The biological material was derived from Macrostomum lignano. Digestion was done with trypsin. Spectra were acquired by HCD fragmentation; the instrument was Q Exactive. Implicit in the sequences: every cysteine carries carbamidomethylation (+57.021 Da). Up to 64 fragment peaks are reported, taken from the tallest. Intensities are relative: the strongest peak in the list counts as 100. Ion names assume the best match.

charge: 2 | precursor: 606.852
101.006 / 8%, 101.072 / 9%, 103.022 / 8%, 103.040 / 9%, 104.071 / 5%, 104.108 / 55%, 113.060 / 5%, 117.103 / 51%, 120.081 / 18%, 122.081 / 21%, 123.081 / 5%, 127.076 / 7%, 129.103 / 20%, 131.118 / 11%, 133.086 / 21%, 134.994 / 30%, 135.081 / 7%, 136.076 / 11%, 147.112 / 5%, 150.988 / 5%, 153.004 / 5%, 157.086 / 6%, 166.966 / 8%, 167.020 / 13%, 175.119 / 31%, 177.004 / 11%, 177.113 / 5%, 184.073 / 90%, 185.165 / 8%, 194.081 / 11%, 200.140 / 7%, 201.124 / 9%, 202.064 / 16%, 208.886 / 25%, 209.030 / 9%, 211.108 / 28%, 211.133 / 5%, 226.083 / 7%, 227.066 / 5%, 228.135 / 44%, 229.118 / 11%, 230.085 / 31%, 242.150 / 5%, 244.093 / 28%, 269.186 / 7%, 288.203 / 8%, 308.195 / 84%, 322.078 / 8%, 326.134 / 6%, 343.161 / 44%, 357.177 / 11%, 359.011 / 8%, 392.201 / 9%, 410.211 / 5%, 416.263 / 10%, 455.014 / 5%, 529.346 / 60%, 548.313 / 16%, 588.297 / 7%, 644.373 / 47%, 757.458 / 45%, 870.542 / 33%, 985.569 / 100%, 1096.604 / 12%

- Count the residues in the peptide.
  The peptide is 10 residues long.

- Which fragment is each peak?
  175.12: y1 +R, 288.20: y2 +I, 416.26: y3 +Q, 529.35: y4 +L, 644.37: y5 +D, 757.46: y6 +L, 870.54: y7 +L, 985.57: y8 +D, 228.14: b2 +VQ, 343.16: b3 +D, 1096.60: y9-NH3, 548.31: y9-H2O^2+, 211.11: b2-NH3, 326.13: b3-NH3, 200.14: a2, 357.18: internal QDL, 101.07: immonium Q

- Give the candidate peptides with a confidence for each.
  VQDLLDLQIR, probability 99%

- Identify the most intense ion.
  The m/z 985.569 peak is y8, meaning the last 8 residues (DLLDLQIR), charge 1+.

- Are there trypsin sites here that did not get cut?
  The peptide contains none.

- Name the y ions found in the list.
  y1, y2, y3, y4, y5, y6, y7 and y8.